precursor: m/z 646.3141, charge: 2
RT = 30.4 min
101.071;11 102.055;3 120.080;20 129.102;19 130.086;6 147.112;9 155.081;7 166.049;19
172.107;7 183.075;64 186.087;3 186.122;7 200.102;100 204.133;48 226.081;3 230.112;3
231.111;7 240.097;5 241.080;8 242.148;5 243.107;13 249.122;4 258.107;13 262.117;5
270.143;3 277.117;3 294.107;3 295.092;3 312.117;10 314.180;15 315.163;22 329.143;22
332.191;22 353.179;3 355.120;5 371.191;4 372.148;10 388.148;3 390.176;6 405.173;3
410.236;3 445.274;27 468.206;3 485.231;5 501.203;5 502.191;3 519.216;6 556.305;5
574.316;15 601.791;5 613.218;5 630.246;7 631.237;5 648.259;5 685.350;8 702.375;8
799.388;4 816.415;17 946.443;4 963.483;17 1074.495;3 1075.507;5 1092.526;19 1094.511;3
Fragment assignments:
b2: 200.102
b2-NH3: 183.075
y2: 204.133
y4: 445.274
b3: 329.143
y3-NH3: 315.163
y3: 332.191
imm F: 120.080
y9: 1092.526
y1-H2O: 129.102
y7: 816.415
y8: 963.483
y3-H2O: 314.180
y5: 574.316
internal-QE: 258.107
internal-NQ: 243.107
imm Q: 101.071
b3-NH3: 312.117
internal-NQE: 372.148
y1: 147.112
y6-NH3: 685.350
y6: 702.375
y2-H2O: 186.122
a2: 172.107
y1-NH3: 130.086
internal-QEFN: 519.216
internal-FNQ: 390.176
internal-NQEL: 485.231
internal-FN: 262.117
y9-NH3: 1075.507
internal-QE-H2O: 240.097
y10-H2O++: 601.791
internal-LQ: 242.148
y5-H2O: 556.305
internal-QEL: 371.191
y7-NH3: 799.388
internal-EF-CO: 249.122
internal-QEL-H2O: 353.179
imm E: 102.055
internal-QE-CO: 230.112
internal-QEF: 405.173
internal-QG: 186.087
internal-EF: 277.117
Candidates:
1) AQEFNQELQGK (0.99)
Mods: none
Calculated mass: 1290.6204 Da
Precursor error: -5.2 ppm
Share of listed intensity explained: 85%
Bond coverage: 9 of 10
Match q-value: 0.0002
From protein: Putative Periplasmic chaperone Skp (NITMOv2_1689, A0A0K2GB62)
Measured neutral mass: 1290.614 Da
Order not fixed by the main ion series: A1-Q2

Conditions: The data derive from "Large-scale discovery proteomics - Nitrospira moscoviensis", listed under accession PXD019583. The origin of the sample is Nitrospira moscoviensis. The sample: run type: fraction series; strain: M-1; genome: NZ_CP011801.1; material: cells; medium: NOB mineral salts medium with nitrite; setting: membrane bioreactor, steady state; extract: soluble protein fraction, high pH reversed-phase fractionated; fraction: high pH fraction 2. The proteins were cleaved with trypsin. Instrument used: Q Exactive.